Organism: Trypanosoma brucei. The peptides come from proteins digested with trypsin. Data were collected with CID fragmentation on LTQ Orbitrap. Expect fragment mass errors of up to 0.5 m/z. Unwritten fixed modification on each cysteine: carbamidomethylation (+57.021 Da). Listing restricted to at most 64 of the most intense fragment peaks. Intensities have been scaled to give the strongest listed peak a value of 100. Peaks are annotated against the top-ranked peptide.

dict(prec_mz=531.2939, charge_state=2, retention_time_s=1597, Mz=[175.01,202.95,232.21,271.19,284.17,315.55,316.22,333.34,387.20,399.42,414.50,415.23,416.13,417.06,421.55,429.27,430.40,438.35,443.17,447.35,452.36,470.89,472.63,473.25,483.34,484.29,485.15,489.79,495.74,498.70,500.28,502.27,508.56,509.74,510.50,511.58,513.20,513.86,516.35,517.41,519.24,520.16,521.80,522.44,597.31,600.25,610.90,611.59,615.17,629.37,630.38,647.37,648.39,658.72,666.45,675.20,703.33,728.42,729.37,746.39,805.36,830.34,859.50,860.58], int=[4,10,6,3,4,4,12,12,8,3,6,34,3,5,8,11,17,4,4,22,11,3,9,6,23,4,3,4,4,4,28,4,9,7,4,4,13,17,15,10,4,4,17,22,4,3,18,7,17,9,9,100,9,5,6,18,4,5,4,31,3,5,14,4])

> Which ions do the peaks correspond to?
b2	202.95
y2	232.21
b3	316.22
y3	333.34
a4	387.20
b4	415.23
b4 M+1	416.13
y4-H2O	429.27
y4	447.35
a5	500.28
y5-H2O	516.35
p-H2O^2	522.44
b6-H2O	597.31
b6	615.17
y6-H2O	629.37
y6-NH3	630.38
y6	647.37
y6 M+1	648.39
y7-H2O	728.42
y7	746.39
b8	830.34
y8	859.50
y8 M+1	860.58

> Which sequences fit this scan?
AMLVLSNTGR - 0.98

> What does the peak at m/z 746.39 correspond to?
Peak at m/z 746.39, assigned y7: the last 7 residues (VLSNTGR), charge 1+.

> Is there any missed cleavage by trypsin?
No.

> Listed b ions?
b2, b3, b4, b6 and b8.